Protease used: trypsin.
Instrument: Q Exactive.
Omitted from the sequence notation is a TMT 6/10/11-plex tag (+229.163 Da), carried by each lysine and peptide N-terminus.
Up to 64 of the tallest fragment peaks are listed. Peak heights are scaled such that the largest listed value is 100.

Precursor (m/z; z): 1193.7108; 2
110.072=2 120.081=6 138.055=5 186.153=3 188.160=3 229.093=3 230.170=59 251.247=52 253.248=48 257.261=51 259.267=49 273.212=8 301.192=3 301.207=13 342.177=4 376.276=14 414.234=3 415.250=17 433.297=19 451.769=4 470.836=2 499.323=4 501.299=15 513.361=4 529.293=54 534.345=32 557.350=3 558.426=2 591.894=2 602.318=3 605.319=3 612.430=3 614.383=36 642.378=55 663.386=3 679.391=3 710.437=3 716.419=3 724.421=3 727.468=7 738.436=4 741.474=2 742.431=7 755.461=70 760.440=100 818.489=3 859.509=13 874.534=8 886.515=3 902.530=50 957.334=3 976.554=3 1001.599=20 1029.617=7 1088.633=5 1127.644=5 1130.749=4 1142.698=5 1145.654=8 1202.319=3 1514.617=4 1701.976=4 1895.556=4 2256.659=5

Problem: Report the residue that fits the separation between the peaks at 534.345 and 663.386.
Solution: Between the peaks lies a gap of 129.041, matching glutamate (E), for which the residue mass is 129.043.

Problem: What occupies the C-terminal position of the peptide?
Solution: It is lysine (K).

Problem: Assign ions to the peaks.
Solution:
y1 376.28
y2 433.30
y3 534.35
y4 663.39
y5 760.44
y6 859.51
y8 1029.62
y9 1142.70
b1 301.21
b2 415.25
b3 529.29
b4 642.38
b5 755.46
b6 902.53
b7 1001.60
b8 1088.63
b9 1145.65
y5-H2O 742.43
b5-NH3 738.44
b9-H2O 1127.64
a1 273.21
a3 501.30
a4 614.38
a5 727.47
a6 874.53
internal-NN 229.09
internal-NNL 342.18
immonium F 120.08
whole tag 230.17

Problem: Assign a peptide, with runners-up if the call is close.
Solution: ANNLLFVSGVLGLVPETGK (prob. 99%)

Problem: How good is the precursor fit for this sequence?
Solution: The calculated m/z comes out at 1193.7091, for an error of +1.4 ppm.